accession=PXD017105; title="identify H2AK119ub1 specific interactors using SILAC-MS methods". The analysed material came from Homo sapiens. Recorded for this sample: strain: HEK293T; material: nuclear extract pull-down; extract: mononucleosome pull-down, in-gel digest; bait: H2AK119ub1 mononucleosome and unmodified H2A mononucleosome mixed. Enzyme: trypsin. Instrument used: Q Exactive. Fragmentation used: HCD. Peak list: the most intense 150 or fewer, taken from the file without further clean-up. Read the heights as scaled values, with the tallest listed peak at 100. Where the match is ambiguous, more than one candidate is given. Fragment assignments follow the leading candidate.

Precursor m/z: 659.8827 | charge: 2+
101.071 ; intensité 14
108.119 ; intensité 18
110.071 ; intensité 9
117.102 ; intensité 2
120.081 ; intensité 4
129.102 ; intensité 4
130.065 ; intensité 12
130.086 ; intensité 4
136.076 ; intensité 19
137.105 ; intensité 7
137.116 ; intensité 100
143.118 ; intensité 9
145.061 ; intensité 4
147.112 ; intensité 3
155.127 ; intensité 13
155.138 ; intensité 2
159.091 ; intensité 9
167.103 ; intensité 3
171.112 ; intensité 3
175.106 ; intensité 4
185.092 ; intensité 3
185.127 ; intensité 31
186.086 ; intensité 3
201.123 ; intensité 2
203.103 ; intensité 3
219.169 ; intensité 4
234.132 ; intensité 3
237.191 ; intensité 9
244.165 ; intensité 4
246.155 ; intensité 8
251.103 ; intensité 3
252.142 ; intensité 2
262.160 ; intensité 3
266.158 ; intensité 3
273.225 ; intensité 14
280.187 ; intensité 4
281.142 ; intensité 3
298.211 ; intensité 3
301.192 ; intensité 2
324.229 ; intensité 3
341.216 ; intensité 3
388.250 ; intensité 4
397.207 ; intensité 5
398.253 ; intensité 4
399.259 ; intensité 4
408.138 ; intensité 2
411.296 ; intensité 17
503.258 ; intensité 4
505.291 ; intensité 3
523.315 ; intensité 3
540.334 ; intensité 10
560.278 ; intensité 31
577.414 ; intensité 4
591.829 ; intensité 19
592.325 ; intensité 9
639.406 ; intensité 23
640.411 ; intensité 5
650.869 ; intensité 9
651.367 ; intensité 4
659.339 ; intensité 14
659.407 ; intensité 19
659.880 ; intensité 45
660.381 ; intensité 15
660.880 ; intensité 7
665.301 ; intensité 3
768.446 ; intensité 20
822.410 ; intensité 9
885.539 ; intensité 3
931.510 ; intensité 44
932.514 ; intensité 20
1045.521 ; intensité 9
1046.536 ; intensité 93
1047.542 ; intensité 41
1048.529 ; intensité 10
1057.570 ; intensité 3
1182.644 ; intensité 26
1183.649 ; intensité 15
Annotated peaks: y1 +R[Label:13C(6)15N(4)] 185.127, y2 +L 298.211, y3 +L 411.296, y4 +E 540.334, y5 +V 639.406, y6 +E 768.446, y7 +Y 931.510, y8 +D 1046.536, y9 +K[Label:13C(6)15N(2)] 1182.644, y9++ 591.829, b2 +K[Label:13C(6)15N(2)]K[Label:13C(6)15N(2)] 273.225, b3 +D 388.250, y4-NH3 523.315, parent-H2O++ 650.869, parent++ 659.880, int. K[Label:13C(6)15N(2)]D 252.142, int. DYE 408.138, immonium Y 136.076, y9++ 13C 592.325, y5 13C 640.411, parent-H2O++ 13C 651.367, parent++ 13C 660.381, parent++ 13C2 660.880, y7 13C 932.514, y8 13C 1047.542, y9 13C 1183.649
Rank 1: K[Label:13C(6)15N(2)]K[Label:13C(6)15N(2)]DYEVELLR[Label:13C(6)15N(4)], very strong, 99%
Modified residues: a heavy SILAC label on K1, a heavy SILAC label on K2 and a heavy SILAC label on R10
Mass error: +0.4 ppm
Source protein: Nucleolar transcription factor 1 (UBTF, P17480)
Measured neutral mass: 1317.751 Da
Stretches of unproven order: none